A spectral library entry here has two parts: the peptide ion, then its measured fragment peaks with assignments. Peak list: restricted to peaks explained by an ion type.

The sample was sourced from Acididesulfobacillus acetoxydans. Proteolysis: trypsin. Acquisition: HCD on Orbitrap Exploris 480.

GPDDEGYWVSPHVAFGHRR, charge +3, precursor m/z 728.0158
102.056;4 [immonium E]
110.072;6 [immonium H]
112.088;4 [immonium R-NH3]
120.082;6 [immonium F]
127.087;27 [a2]
155.082;20 [b2]
159.093;7 [immonium W]
175.120;14 [y1]
213.089;10 [internal-PD]
270.111;16 [b3]
328.118;12 [internal-PDD]
385.139;14 [b4]
496.170;5 [b5-H2O]
514.179;8 [b5]
538.800;14 [y9(2+)]
553.190;5 [b6-H2O]
582.314;29 [y10(2+)]
631.849;35 [y11(2+)]
716.373;11 [y12-NH3(2+)]
722.349;10 [parent-NH3(3+)]
724.891;80 [y12(2+)]
806.423;27 [y13(2+)]
826.431;8 [y14-NH3(2+)]
834.934;100 [y14(2+)]
890.462;10 [y15-H2O(2+)]
890.949;14 [y15-NH3(2+)]
899.457;31 [y15(2+)]
948.468;6 [y16-NH3(2+)]
956.972;27 [y16(2+)]
1014.487;44 [y17(2+)]
Match confidence: 0.99

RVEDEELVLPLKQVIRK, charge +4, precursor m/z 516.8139
101.071;8 [immonium Q]
102.055;45 [immonium E]
112.087;15 [immonium R-NH3]
129.103;55 [y1-H2O]
147.113;15 [y1]
385.219;8 [b3]
442.805;7 [y7(2+)]
482.824;8 [y8-NH3(2+)]
491.335;100 [y8(2+)]
500.243;34 [b4]
547.879;45 [y9(2+)]
597.409;28 [y10(2+)]
629.290;37 [b5]
643.427;18 [y5]
653.952;15 [y11(2+)]
758.333;59 [b6]
771.529;12 [y6]
871.423;16 [b7]
884.602;11 [y7]
970.499;11 [b8]
981.663;25 [y8]
Match confidence: 0.99

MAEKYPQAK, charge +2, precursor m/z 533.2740
101.071;3 [immonium Q]
101.109;2 [immonium K]
102.055;8 [immonium E]
104.053;33 [immonium M]
129.103;100 [y1-H2O]
130.087;8 [y1-NH3]
136.077;7 [immonium Y]
147.114;14 [y1]
173.093;5 [internal-AE-CO]
175.091;31 [a2]
200.140;4 [y2-H2O]
201.088;6 [internal-AE]
203.086;29 [b2]
218.151;16 [y2]
226.120;6 [internal-PQ]
240.136;14 [internal-EK-H2O]
258.147;4 [internal-EK]
297.158;2 [internal-PQA]
329.183;5 [y3-NH3]
332.130;10 [b3]
346.210;4 [y3]
367.714;4 [y6(2+)]
423.232;12 [y7-H2O(2+)]
423.726;4 [y7-NH3(2+)]
426.235;3 [y4-NH3]
432.234;7 [y7(2+)]
443.263;55 [y4]
460.227;8 [b4]
467.754;21 [y8(2+)]
492.248;4 [internal-AEKY]
524.764;57 [parent-NH3(2+)]
606.329;38 [y5]
623.287;13 [b5]
734.422;22 [y6]
845.451;4 [y7-H2O]
846.438;5 [y7-NH3]
848.394;5 [b7]
863.467;26 [y7]
919.439;3 [b8]
934.506;24 [y8]
Match confidence: 0.99

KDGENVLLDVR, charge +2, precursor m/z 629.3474
101.108;5 [a1]
175.120;15 [y1]
226.120;6 [b2-H2O]
227.103;4 [b2-NH3]
244.130;6 [b2]
257.164;5 [y2-NH3]
274.189;100 [y2]
372.193;4 [y3-NH3]
389.219;5 [y3]
413.168;3 [b4-NH3]
502.300;7 [y4]
527.214;6 [b5-NH3]
620.342;9 [parent-H2O(2+)]
620.837;18 [parent-NH3(2+)]
643.305;9 [b6]
714.453;8 [y6]
738.380;3 [b7-H2O]
756.391;6 [b7]
828.496;14 [y7]
957.536;5 [y8]
967.485;3 [b9-NH3]
984.505;41 [b9]
1014.560;28 [y9]
1129.588;36 [y10]
Match confidence: 0.99